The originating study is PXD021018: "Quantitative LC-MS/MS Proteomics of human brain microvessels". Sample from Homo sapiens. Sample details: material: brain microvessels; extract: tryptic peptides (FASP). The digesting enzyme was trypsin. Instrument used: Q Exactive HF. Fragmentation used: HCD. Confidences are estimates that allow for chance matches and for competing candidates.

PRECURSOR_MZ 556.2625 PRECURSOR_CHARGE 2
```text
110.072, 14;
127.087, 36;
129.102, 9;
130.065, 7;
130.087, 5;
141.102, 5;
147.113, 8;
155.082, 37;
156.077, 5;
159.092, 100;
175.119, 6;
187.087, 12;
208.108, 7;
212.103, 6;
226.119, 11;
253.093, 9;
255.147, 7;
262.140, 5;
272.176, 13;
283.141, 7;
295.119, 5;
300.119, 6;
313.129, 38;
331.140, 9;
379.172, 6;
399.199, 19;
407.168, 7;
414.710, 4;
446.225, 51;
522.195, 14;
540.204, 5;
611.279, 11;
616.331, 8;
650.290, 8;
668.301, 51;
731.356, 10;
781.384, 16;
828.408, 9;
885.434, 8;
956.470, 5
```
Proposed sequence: GSWIGPDHDK
Assignment confidence: confident
Other candidates: none
PTMs: none | Chemical formula: C49H70N14O16 | Matched intensity: 64% | Bond coverage: 6 of 9 | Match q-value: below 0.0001 | Protein match: Glucosidase 2 subunit beta (PRKCSH, P14314) | Location: 450-459 | Species: Homo sapiens | Neutral mass: 1110.510 Da | Specificity: one end was not made by the enzyme
Labelled peaks: 110.07: imm(H), 127.09: GP-CO internal, 129.10: y1-H2O, 130.09: y1-NH3, 147.11: y1, 155.08: GP internal, 159.09: imm(W), 253.09: DH internal, 262.14: y2, 313.13: b3-H2O, 331.14: b3, 399.20: y3, 407.17: GPDH internal, 611.28: y5, 650.29: y6-H2O, 668.30: y6, 781.38: y7